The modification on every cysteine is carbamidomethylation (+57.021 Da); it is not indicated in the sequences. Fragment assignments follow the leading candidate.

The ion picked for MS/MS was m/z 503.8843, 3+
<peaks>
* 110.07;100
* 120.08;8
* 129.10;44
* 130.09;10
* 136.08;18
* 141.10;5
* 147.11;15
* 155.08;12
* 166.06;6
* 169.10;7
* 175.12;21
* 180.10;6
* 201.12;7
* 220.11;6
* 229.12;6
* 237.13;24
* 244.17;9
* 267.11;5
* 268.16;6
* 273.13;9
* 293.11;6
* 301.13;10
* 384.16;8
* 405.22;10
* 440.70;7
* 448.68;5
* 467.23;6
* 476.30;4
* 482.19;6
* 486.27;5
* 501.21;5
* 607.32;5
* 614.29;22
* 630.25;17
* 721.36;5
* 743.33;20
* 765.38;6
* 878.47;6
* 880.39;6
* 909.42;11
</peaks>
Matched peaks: 110.07 Imm-H; 120.08 Imm-F; 136.08 Imm-Y; 175.12 y1; 267.11 int(EH); 273.13 a2; 293.11 int(YE); 301.13 b2; 384.16 b6^2+; 440.70 y6^2+; 448.68 b7^2+; 501.21 b4; 614.29 y4; 630.25 b5; 743.33 y5; 880.39 y6
Matches: {"HYEAEHEFYER": 0.99}
Mods: none
Chemical formula: C68H88N18O22
Calculated monoisotopic mass: 1508.6321 Da
Precursor error: -0.7 ppm
Share of listed intensity explained: 54%
Backbone bonds with an ion: 6 of 10
Protein match: EPM2A-interacting protein 1 (Epm2aip1, Q8VEH5)
Protein positions: 57-67
Taxon: Mus musculus
Observed mass: 1508.631 Da
Residues the ladder does not order: H1-Y2, E3-A4, F8-E10

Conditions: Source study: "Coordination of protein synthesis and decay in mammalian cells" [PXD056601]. Species: Mus musculus. Peptides were produced with trypsin as the protease. MS2 spectra: HCD, acquired on Orbitrap Exploris 480.